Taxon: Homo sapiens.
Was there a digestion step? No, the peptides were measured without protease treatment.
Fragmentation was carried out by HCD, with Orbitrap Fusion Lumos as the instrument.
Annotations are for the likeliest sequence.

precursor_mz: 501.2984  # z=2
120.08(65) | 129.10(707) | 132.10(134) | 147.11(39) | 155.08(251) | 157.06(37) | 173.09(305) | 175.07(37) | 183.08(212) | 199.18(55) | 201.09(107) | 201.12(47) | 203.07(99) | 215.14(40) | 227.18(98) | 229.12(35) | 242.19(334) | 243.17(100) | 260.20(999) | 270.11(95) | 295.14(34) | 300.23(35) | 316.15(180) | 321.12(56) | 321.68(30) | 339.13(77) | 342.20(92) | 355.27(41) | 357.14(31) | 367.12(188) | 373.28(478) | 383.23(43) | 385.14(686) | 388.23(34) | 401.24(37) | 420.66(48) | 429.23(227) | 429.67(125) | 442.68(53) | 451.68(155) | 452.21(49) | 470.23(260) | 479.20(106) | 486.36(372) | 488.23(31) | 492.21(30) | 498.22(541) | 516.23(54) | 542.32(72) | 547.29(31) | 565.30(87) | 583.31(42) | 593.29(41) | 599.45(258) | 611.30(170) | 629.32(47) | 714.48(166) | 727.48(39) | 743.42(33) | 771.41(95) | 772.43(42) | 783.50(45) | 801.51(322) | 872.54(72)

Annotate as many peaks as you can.
132.10 -> y(1) +L, 260.20 -> y(2) +K, 373.28 -> y(3) +I, 486.36 -> y(4) +I, 599.45 -> y(5) +L, 300.23 -> y(5)^2, 714.48 -> y(6) +D, 801.51 -> y(7) +S, 872.54 -> y(8) +A, 201.09 -> b(2) +EA, 516.23 -> b(5) +SDL, 629.32 -> b(6) +I, 242.19 -> y(2)-18, 243.17 -> y(2)-17, 355.27 -> y(3)-18, 783.50 -> y(7)-18, 183.08 -> b(2)-18, 270.11 -> b(3)-18, 385.14 -> b(4)-18, 498.22 -> b(5)-18, 611.30 -> b(6)-18, 173.09 -> a(2), 488.23 -> a(5), 175.07 -> int. SD-28, 199.18 -> int. LI-28, 201.12 -> int. DL-28, 203.07 -> int. SD, 227.18 -> int. LI, 229.12 -> int. DL, 316.15 -> int. SDL, 342.20 -> int. DLI, 429.23 -> int. SDLI

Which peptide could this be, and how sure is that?
EASDLIIKL
Reliability: 99%

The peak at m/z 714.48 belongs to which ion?
mz=714.48; ion=y(6); description=the last 6 residues (DLIIKL), charge 1+